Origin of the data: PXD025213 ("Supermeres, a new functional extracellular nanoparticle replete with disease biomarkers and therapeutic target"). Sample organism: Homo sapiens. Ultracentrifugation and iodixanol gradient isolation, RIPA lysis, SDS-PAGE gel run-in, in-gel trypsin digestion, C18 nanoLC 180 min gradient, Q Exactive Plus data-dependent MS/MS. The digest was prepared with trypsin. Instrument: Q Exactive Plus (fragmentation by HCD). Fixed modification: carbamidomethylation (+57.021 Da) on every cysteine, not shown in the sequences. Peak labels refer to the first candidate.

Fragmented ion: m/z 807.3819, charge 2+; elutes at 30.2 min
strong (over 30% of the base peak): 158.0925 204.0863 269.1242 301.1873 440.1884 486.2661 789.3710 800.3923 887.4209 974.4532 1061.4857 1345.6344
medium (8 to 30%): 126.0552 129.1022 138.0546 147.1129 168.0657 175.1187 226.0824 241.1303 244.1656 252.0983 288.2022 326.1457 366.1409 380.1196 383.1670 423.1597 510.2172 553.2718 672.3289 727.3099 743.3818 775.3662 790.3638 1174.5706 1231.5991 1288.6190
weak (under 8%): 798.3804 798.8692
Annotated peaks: 147.1129 -> y1 +K | 244.1656 -> y2 +P | 301.1873 -> y3 +G | 486.2661 -> y5 +GQ | 672.3289 -> y7 +GE | 800.3923 -> y9 +GA | 887.4209 -> y10 +S | 974.4532 -> y11 +S | 1061.4857 -> y12 +S | 1174.5706 -> y13 +L | 1231.5991 -> y14 +G | 1288.6190 -> y15 +G | 1345.6344 -> y16 +G | 269.1242 -> b2 +(+26.02)-NQ | 326.1457 -> b3 +G | 383.1670 -> b4 +G | 440.1884 -> b5 +G | 553.2718 -> b6 +L | 129.1022 -> y1-H2O | 252.0983 -> b2-NH3 | 366.1409 -> b4-NH3 | 423.1597 -> b5-NH3 | 241.1303 -> a2 | 798.3804 -> precursor-H2O^2 | 798.8692 -> precursor-NH3^2
ID: (+26.02)-NQGGGLSSSGAGEGQGPK
Confidence: possible